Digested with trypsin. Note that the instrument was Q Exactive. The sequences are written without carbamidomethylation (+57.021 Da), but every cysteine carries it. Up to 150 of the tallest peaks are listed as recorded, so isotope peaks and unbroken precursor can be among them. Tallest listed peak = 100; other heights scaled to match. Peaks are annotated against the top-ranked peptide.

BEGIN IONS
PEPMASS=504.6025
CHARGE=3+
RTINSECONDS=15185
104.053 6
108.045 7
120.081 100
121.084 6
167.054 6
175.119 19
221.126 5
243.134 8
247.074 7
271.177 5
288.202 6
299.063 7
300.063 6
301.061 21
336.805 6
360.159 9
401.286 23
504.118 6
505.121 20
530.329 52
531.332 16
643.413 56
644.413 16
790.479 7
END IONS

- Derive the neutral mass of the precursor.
  1510.786 Da; that is (m/z − 1.00728) times 3.

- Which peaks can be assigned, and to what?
  175.119 = y1 +R, 288.202 = y2 +L, 401.286 = y3 +L, 530.329 = y4 +E, 643.413 = y5 +I, 790.479 = y6 +F, 247.074 = b2 +MD, 360.159 = b3 +I, 271.177 = y2-17, 243.134 = internal IE, 104.053 = imm. M, 120.081 = imm. F, 121.084 = imm. F isotope, 531.332 = y4 isotope, 644.413 = y5 isotope

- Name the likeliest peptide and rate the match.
  1. MDIFNTFIELLR: very high

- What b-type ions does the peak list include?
  b2 and b3.

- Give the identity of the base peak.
  Identity of m/z 120.081: imm. F - the immonium ion of phenylalanine.

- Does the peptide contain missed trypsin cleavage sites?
  Missed cleavages: none.

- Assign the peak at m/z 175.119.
  The peak at m/z 175.119 is y1: the last residue (R), charge 1+.